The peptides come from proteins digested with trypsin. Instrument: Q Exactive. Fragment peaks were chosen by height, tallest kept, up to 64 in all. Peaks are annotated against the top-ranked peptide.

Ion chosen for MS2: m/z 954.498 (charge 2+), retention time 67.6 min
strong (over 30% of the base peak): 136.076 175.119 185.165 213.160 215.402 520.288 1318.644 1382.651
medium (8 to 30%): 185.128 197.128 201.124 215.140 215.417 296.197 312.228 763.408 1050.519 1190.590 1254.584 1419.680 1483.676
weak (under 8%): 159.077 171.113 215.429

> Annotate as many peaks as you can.
159.077 = int. TG, 175.119 = y1, 185.165 = a2, 197.128 = int. VP, 213.160 = b2, 215.140 = int. LT, 312.228 = b3, 520.288 = y4, 763.408 = y7, 1050.519 = y10, 1254.584 = y12, 1318.644 = y14-CH4SO, 1382.651 = y14, 1419.680 = y15-CH4SO, 1483.676 = y15

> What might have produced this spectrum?
VLVLTGAGM(ox)SAESGVPTFR (confident)